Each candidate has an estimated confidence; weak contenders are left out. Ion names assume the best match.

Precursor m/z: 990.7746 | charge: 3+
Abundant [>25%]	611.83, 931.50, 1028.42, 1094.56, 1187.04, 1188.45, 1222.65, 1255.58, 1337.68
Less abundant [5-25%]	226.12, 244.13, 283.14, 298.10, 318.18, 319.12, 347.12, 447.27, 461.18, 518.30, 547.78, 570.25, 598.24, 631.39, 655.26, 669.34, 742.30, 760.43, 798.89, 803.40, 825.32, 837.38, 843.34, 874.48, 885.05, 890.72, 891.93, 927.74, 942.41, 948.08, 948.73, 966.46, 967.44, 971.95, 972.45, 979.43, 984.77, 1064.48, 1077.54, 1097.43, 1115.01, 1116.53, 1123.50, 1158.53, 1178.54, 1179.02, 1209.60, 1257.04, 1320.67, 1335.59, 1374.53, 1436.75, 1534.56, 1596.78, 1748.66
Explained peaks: 244.13 -> int. DK, 283.14 -> b3-H2O, 298.10 -> int. C[Carbamidomethyl]H, 319.12 -> int. C[Carbamidomethyl]W-CO, 347.12 -> int. C[Carbamidomethyl]W, 447.27 -> y4, 461.18 -> b4, 518.30 -> y5, 547.78 -> y10^2, 570.25 -> a5, 598.24 -> b5, 611.83 -> y11^2, 631.39 -> y6, 655.26 -> b6, 669.34 -> y12^2, 742.30 -> b7, 760.43 -> y7, 798.89 -> y14^2, 843.34 -> b8, 874.48 -> y8, 890.72 -> y23^3, 891.93 -> y15^2, 931.50 -> y9, 971.95 -> y16^2, 972.45 -> y16^2 isotope, 984.77 -> p-H2O^3, 1028.42 -> b10, 1064.48 -> y18^2, 1094.56 -> y10, 1097.43 -> b19-NH3^2, 1115.01 -> y19^2, 1158.53 -> y20^2, 1178.54 -> y21-NH3^2, 1187.04 -> y21^2, 1188.45 -> b11, 1222.65 -> y11, 1320.67 -> y12-NH3, 1335.59 -> y23^2, 1337.68 -> y12, 1374.53 -> b12, 1436.75 -> y13, 1534.56 -> b13, 1596.78 -> y14, 1748.66 -> b15
Candidates:
- ATQC[Carbamidomethyl]HGSTGQC[Carbamidomethyl]WC[Carbamidomethyl]VDKYGNELAGSRK [high, 99%]
Modified residues: carbamidomethylation on C4, carbamidomethylation on C11 and carbamidomethylation on C13 | Elemental formula: C121H188N40O42S3 | Monoisotopic mass: 2969.2967 Da | Precursor mass error: +1.8 ppm | Intensity explained: 78% | Cleavages seen: 19 of 25 | Protein: Testican-1 (SPOCK1, Q08629) | Position in protein: 345-370 | Taxon: Homo sapiens | Neutral mass: 2969.302 Da

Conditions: Sample origin: Homo sapiens. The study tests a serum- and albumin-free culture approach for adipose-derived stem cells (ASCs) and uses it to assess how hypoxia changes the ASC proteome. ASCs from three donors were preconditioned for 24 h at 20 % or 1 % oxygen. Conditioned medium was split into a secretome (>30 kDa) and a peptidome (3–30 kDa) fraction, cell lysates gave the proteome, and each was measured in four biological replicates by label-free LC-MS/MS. Cleaved with trypsin. Fragmentation = HCD.